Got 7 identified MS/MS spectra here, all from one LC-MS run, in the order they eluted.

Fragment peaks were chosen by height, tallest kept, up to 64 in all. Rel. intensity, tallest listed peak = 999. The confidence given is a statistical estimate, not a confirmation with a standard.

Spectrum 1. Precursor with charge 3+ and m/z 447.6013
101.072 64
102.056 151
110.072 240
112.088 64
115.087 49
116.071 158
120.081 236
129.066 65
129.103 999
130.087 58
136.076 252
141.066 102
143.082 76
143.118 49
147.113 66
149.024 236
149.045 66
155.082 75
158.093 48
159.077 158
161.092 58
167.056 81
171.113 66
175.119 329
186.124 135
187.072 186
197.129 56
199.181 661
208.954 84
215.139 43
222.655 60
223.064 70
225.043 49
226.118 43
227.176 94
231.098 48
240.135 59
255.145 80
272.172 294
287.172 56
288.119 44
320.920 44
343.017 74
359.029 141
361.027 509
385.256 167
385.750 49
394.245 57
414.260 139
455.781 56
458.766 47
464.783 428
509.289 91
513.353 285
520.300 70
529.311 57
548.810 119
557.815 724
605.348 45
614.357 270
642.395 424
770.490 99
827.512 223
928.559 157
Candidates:
#1 LLGETGKEKLPR, 0.99
Formula: C59H105N17O18
Precursor error: -0.2 ppm
Intensity explained: 58%
Measured neutral mass: 1339.782 Da
Annotated peaks: 175.119 y1; 272.172 y2; 385.256 y3; 513.353 y4; 642.395 y5; 770.490 y6; 385.750 y6++; 827.512 y7; 414.260 y7++; 928.559 y8; 464.783 y8++; 557.815 y10++; 614.357 y11++; 227.176 b2; 158.093 y1-NH3; 255.145 y2-NH3; 455.781 y8-H2O++; 520.300 y9-H2O++; 548.810 y10-H2O++; 605.348 y11-H2O++; 199.181 a2; 141.066 int. TG-H2O; 143.118 int. LG-CO; 159.077 int. TG; 171.113 int. LG; 186.124 int. GK; 187.072 int. GE; 231.098 int. ET; 287.172 int. TGK; 288.119 int. GET; 102.056 immonium E; 112.088 immonium R-NH3

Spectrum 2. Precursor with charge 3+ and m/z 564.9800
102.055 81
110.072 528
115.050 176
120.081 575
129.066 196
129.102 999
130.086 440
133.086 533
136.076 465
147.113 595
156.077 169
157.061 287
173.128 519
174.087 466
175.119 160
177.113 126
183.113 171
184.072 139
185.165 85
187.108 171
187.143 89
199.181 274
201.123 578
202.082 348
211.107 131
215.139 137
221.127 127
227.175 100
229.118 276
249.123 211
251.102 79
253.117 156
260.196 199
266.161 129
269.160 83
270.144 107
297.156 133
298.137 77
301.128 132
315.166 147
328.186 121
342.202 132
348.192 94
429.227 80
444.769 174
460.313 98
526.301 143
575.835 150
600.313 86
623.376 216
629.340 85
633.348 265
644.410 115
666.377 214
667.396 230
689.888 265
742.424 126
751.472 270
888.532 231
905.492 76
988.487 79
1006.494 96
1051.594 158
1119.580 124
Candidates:
#1 NSIIDVYHKYSLIK, 0.99
Formula: C79H125N19O22
Precursor error: -3.8 ppm
Intensity explained: 49%
Measured neutral mass: 1691.918 Da
Annotated peaks: 147.113 y1; 260.196 y2; 187.143 y3++; 460.313 y4; 623.376 y5; 751.472 y6; 888.532 y7; 444.769 y7++; 1051.594 y8; 526.301 y8++; 575.835 y9++; 633.348 y10++; 689.888 y11++; 202.082 b2; 315.166 b3; 129.102 y1-H2O; 130.086 y1-NH3; 184.072 b2-H2O; 297.156 b3-H2O; 298.137 b3-NH3; 174.087 a2; 328.186 int. IDV; 342.202 int. IID; 429.227 int. YHK; 110.072 immonium H; 136.076 immonium Y

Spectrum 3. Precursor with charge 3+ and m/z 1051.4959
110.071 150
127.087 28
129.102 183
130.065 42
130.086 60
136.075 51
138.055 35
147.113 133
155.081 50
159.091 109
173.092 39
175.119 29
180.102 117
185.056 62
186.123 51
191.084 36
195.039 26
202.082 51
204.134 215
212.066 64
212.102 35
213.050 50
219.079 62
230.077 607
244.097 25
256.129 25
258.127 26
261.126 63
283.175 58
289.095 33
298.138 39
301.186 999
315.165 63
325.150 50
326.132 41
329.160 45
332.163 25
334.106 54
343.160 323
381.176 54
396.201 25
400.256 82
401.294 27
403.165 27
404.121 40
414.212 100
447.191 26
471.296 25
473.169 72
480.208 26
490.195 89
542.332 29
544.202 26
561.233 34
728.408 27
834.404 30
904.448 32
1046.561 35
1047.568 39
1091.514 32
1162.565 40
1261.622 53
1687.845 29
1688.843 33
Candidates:
#1 DNLM(ox)ADGTC(cam)QDAAIVGYKDSPSVWAAVPGK, 0.90
Formula: C135H210N36O47S2
Precursor error: +2.2 ppm
Intensity explained: 76%
Measured neutral mass: 3151.466 Da
Annotated peaks: 147.113 y1; 204.134 y2; 301.186 y3; 400.256 y4; 471.296 y5; 542.332 y6; 728.408 y7; 230.077 b2; 343.160 b3; 490.195 b4; 561.233 b5; 129.102 y1-H2O; 130.086 y1-NH3; 186.123 y2-H2O; 283.175 y3-H2O; 212.066 b2-H2O; 213.050 b2-NH3; 325.150 b3-H2O; 326.132 b3-NH3; 473.169 b4-NH3; 544.202 b5-NH3; 202.082 a2; 315.165 a3; 127.087 int. PG-CO; 155.081 int. PG; 191.084 int. M(ox)A-CO; 219.079 int. M(ox)A; 261.126 int. LM(ox); 289.095 int. C(cam)Q; 329.160 int. WAA; 332.163 int. LM(ox)A; 334.106 int. M(ox)AD; 404.121 int. C(cam)QD; 447.191 int. LM(ox)AD; 136.075 immonium Y; 159.091 immonium W

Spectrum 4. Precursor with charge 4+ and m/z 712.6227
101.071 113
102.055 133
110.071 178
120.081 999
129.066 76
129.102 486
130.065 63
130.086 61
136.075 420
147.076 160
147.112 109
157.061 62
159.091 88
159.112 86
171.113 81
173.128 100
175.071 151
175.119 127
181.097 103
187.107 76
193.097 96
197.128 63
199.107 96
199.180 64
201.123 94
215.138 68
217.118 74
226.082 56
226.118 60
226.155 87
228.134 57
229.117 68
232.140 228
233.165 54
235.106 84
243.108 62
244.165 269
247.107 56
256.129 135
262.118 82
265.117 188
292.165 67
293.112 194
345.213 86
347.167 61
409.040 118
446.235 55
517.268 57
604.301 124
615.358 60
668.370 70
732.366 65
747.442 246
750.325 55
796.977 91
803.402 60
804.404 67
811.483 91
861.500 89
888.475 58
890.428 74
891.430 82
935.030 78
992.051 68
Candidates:
#1 SSVSDFNQNFEVPNRIIEIANKTPK, 0.90
Formula: C125H199N35O41
Precursor error: +1.9 ppm
Intensity explained: 44%
Measured neutral mass: 2846.462 Da
Annotated peaks: 147.112 y1; 244.165 y2; 345.213 y3; 747.442 y13++; 796.977 y14++; 861.500 y15++; 935.030 y16++; 992.051 y17++; 175.071 b2; 129.102 y1-H2O; 130.086 y1-NH3; 226.155 y2-H2O; 157.061 b2-H2O; 256.129 b3-H2O; 147.076 a2; 101.071 immonium Q; 102.055 immonium E; 120.081 immonium F

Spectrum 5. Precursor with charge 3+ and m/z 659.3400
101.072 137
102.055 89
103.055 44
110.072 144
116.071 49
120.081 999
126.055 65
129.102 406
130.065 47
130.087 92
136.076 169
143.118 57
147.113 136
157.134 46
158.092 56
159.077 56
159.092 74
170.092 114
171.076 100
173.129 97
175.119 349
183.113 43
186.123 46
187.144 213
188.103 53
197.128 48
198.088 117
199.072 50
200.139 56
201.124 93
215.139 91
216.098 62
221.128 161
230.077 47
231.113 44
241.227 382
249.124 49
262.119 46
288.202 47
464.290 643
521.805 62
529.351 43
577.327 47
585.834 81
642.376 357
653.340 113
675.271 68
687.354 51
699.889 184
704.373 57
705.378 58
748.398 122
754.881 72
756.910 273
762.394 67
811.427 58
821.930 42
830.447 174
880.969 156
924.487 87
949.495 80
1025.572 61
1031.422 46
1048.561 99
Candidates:
#1 QSTFNDLQDLREQILR, 0.90
Formula: C84H138N26O29
Precursor error: -7.1 ppm
Intensity explained: 59%
Measured neutral mass: 1974.998 Da
Annotated peaks: 175.119 y1; 288.202 y2; 529.351 y4; 464.290 y7++; 521.805 y8++; 585.834 y9++; 642.376 y10++; 699.889 y11++; 756.910 y12++; 830.447 y13++; 880.969 y14++; 924.487 y15++; 216.098 b2; 158.092 y1-NH3; 1025.572 y8-NH3; 748.398 y12-NH3++; 821.930 y13-NH3++; 198.088 b2-H2O; 199.072 b2-NH3; 675.271 b6-H2O; 101.072 a1; 188.103 a2; 653.340 p-H2O+++; 221.128 int. TF-CO; 230.077 int. ND; 231.113 int. TF-H2O; 249.124 int. TF; 262.119 int. FN; 102.055 immonium E; 120.081 immonium F

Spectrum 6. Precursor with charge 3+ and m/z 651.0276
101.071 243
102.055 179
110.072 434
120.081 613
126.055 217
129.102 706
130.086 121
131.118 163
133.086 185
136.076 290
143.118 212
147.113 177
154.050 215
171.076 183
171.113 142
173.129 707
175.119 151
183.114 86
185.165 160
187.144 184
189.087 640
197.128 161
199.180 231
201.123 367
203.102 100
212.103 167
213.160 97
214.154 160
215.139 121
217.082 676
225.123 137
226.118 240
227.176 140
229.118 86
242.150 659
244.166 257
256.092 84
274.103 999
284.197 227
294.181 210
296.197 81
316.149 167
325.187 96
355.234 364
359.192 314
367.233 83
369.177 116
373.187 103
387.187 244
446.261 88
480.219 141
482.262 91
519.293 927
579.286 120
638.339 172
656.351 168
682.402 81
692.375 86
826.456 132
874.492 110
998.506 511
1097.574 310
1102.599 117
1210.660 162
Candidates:
#1 SEGLILQLVGDAVHPQFK, 0.99
Formula: C89H143N23O26
Precursor error: +1.8 ppm
Intensity explained: 68%
Measured neutral mass: 1950.061 Da
Annotated peaks: 147.113 y1; 294.181 y2; 519.293 y4; 656.351 y5; 826.456 y7; 998.506 y9; 1097.574 y10; 1210.660 y11; 217.082 b2; 274.103 b3; 387.187 b4; 129.102 y1-H2O; 130.086 y1-NH3; 256.092 b3-H2O; 369.177 b4-H2O; 482.262 b5-H2O; 189.087 a2; 359.192 a4; 143.118 int. GL-CO; 171.113 int. GL; 185.165 int. LV-CO; 199.180 int. LI-CO; 213.160 int. LV; 214.154 int. LQ-CO; 226.118 int. PQ; 227.176 int. LI; 242.150 int. LQ; 284.197 int. GLI; 355.234 int. ILQ; 373.187 int. PQF; 101.071 immonium Q; 102.055 immonium E; 110.072 immonium H; 120.081 immonium F

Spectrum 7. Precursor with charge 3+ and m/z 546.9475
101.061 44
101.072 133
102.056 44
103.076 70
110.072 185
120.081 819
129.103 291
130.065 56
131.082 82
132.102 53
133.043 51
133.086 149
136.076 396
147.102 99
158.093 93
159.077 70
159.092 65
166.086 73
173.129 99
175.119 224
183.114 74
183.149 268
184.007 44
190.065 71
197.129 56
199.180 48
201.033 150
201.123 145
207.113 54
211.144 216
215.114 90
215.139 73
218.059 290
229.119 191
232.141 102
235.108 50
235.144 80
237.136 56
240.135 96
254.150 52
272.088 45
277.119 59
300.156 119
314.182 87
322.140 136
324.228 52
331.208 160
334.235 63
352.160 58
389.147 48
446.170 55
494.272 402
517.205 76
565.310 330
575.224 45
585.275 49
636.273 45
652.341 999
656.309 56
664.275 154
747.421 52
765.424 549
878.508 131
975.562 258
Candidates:
#1 GC(cam)LDAFPLLSAYVGR, 0.99
Formula: C74H115N19O21S
Precursor error: -1.8 ppm
Intensity explained: 75%
Measured neutral mass: 1637.821 Da
Annotated peaks: 175.119 y1; 232.141 y2; 331.208 y3; 494.272 y4; 565.310 y5; 652.341 y6; 765.424 y7; 878.508 y8; 975.562 y9; 218.059 b2; 446.170 b4; 517.205 b5; 664.275 b6; 158.093 y1-NH3; 215.114 y2-NH3; 314.182 y3-NH3; 747.421 y7-H2O; 190.065 a2; 131.082 int. SA-CO; 159.077 int. SA; 173.129 int. LS-CO; 183.114 int. LS-H2O; 183.149 int. PL-CO; 201.123 int. LS; 207.113 int. AY-CO; 211.144 int. PL; 229.119 int. LD; 235.108 int. AY; 300.156 int. LDA; 322.140 int. SAY; 324.228 int. PLL; 389.147 int. C(cam)LD; 120.081 immonium F; 133.043 immonium C(cam); 136.076 immonium Y

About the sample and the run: Sample from Homo sapiens. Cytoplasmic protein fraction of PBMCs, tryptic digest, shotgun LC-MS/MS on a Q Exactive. Experimental condition: material: peripheral blood mononuclear cells; treatment: inflammatory stimulation plus dexamethasone; extract: cytoplasmic proteins. Fragmentation method: HCD.